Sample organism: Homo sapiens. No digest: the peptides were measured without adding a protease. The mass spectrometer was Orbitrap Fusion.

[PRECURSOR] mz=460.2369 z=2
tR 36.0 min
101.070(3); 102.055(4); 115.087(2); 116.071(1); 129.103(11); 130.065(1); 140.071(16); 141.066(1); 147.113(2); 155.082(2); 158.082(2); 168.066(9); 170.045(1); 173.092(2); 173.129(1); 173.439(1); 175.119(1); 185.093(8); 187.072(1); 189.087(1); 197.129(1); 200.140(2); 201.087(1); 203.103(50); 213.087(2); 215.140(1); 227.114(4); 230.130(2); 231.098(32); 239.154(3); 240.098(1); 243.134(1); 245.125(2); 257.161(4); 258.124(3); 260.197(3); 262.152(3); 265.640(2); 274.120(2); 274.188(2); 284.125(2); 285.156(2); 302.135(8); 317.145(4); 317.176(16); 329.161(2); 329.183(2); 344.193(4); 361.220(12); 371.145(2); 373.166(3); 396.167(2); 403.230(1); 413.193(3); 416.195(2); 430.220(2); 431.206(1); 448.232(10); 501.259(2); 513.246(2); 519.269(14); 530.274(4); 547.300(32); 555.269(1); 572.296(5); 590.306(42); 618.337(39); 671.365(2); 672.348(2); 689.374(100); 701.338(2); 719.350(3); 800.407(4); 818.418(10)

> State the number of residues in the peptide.
8 amino acid residues.

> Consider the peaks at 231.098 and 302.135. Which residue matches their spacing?
The spacing comes out at 71.037. That corresponds to alanine (A), residue mass 71.037.

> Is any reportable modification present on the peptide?
Negative.

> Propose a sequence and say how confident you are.
* TEAAWSRV, probability 99%

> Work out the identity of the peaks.
y2 = 274.188, y3 = 361.220, y4 = 547.300, y5 = 618.337, y6 = 689.374, y7 = 818.418, b2 = 231.098, b3 = 302.135, y2-NH3 = 257.161, y3-NH3 = 344.193, y4-NH3 = 530.274, y4-NH3++ = 265.640, y6-H2O = 671.365, y6-NH3 = 672.348, y7-H2O = 800.407, b2-H2O = 213.087, b3-H2O = 284.125, a2 = 203.103, int EA-CO = 173.092, int EA = 201.087, int AW-CO = 230.130, int AW = 258.124, int WS = 274.120, int AAW = 329.161, int AAWS = 416.195, int WSR = 430.220, int AWSR = 501.259, imm. E = 102.055

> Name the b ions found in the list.
b2 and b3.

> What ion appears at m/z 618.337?
The signal at m/z 618.337 is annotated y5: the last 5 residues (AWSRV), charge 1+.

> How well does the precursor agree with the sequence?
Since the calculated m/z is 460.2352, the error works out to +3.6 ppm.